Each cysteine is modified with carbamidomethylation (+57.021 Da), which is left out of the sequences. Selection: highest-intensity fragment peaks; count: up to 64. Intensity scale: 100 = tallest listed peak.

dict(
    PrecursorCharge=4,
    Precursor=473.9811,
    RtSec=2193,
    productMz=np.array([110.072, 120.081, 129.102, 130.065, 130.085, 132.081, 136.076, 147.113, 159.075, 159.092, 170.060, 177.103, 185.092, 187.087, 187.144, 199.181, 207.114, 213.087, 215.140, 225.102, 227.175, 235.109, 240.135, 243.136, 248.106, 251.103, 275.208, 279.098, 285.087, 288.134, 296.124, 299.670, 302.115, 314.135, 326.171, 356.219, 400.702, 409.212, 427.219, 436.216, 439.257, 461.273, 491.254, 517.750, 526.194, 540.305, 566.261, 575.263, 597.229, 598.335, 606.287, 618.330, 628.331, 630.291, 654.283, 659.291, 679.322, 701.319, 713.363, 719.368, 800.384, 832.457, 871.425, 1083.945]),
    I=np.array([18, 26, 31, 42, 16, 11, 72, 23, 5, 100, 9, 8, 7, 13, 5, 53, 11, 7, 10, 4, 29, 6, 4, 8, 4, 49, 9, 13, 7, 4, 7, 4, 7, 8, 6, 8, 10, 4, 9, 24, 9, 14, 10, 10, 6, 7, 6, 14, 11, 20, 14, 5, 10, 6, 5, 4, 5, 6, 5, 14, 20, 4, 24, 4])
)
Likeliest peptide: IIETTWDYASDHGEKK (prob. 99%)
Modified residues: none
Elemental formula: C84H125N21O29
Calculated mass: 1891.8952 Da
Precursor mass error: +0.0 ppm
Intensity explained: 70%
Backbone bonds with an ion: 11 of 15
Source protein: Ceruloplasmin (CP, P00450)
Location: 28-43
Species: Homo sapiens
Observed mass: 1891.895 Da
Order not shown by the fragments: T4-W6, G13-E14
Labelled peaks: 110.072: immonium H, 129.102: y1-H2O, 130.085: y1-NH3, 136.076: immonium Y, 147.113: y1, 159.075: internal-AS, 159.092: immonium W, 199.181: a2, 207.114: internal-YA-CO, 215.140: internal-IE-CO, 227.175: b2, 235.109: internal-YA, 243.136: internal-IE, 251.103: internal-DY-CO, 275.208: y2, 279.098: internal-DY, 288.134: internal-TW, 299.670: y5^2+, 302.115: internal-WD, 356.219: b3, 400.702: y7^2+, 427.219: y8-H2O^2+, 436.216: y8^2+, 439.257: b4-H2O, 461.273: y4, 517.750: y9^2+, 540.305: b5-H2O, 566.261: y10-H2O^2+, 575.263: y10^2+, 598.335: y5, 659.291: y11-H2O^2+, 713.363: y6, 800.384: y7, 871.425: y8

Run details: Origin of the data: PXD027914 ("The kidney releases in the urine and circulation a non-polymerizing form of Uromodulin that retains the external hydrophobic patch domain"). The sample was prepared from Homo sapiens. Sample conditions: material: urine; method: Orbitrap Exploris 480, FAIMS 3 compensation voltages, 180 min gradient. Digestion was done with trypsin. Tandem mass spectra were obtained by HCD.